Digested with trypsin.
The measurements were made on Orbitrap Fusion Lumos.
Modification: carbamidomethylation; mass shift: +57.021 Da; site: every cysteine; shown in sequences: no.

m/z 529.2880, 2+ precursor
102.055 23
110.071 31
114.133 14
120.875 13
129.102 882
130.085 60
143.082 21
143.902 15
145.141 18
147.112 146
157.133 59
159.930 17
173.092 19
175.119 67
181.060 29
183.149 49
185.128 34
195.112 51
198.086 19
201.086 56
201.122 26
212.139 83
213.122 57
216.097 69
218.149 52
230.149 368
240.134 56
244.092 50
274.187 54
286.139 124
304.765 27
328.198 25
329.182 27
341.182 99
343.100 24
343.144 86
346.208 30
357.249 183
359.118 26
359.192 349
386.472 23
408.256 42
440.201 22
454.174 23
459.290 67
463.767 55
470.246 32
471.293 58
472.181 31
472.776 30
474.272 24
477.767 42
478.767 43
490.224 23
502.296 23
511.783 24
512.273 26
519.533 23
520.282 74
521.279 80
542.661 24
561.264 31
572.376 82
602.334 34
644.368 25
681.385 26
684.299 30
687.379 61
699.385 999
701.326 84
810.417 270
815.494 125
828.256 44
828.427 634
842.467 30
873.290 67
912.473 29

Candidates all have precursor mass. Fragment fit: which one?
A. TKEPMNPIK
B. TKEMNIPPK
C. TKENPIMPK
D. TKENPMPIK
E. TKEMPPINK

The peptide is TKEPMNPIK (A). Matched b and y ions by option: 10 for A, 7 for B, 6 for C, 8 for D and 8 for E.

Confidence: confident, 99%
Fragment matches: [(102.06, "imm E"), (129.10, "y1-H2O"), (130.09, "y1-NH3"), (147.11, "y1"), (212.14, "b2-H2O"), (213.12, "b2-NH3"), (230.15, "b2"), (341.18, "b3-H2O"), (343.14, "PMN internal"), (357.25, "y3"), (359.19, "b3"), (470.25, "y8-NH3++"), (471.29, "y4"), (478.77, "y8++"), (520.28, "p-H2O++"), (602.33, "y5"), (684.30, "b6-NH3"), (699.39, "y6"), (701.33, "b6"), (810.42, "y7-H2O"), (828.43, "y7")]